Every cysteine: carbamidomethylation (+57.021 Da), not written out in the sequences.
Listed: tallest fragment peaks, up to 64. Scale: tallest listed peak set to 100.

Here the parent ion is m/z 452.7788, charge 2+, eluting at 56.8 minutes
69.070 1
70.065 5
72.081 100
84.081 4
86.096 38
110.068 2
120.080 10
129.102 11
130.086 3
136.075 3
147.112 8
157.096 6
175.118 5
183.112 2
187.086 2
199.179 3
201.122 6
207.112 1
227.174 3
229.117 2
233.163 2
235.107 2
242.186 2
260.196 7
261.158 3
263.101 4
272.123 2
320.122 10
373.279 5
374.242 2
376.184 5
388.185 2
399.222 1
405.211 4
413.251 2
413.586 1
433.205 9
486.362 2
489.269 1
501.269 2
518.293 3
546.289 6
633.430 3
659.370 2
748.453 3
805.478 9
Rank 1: VGDFLLLK [near certain, 99%]
Modified residues: none
Chemical formula: C44H73N9O11
Calculated mass: 903.5430 Da
Error: +0.1 ppm
Share of listed intensity explained: 83%
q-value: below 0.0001
Source protein: Uncharacterized protein (PTTT1_LOCUS2005, A0A8J9S1M4)
Protein positions: 266-273
Species: Phaeodactylum tricornutum
Order taken from the database: none
Annotation: Imm-V at 72.081, Imm-L/I at 86.096, a_2 at 129.102, internal GDF at 320.122, Imm-F at 120.080, y_7 at 805.478, internal GDFL at 433.205, y_1 at 147.112, y_2 at 260.196, b_2 at 157.096, internal DFL at 376.184, y_3 at 373.279, internal DF at 263.101, Imm-K-NH3 at 84.081, internal LL at 227.174, y_1-NH3 at 130.086, y_5 at 633.430, internal FL at 261.158, internal LL-CO at 199.179, y_6 at 748.453, y_4 at 486.362, b_3 at 272.123, y_2-H2O at 242.186, internal FLL at 374.242, internal FL-CO at 233.163, internal DF-CO at 235.107, internal DFLL at 489.269

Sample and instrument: Organism of origin: Phaeodactylum tricornutum. The sample: material: cells. Proteolysis was carried out with trypsin. The instrument in this experiment was Q Exactive Plus.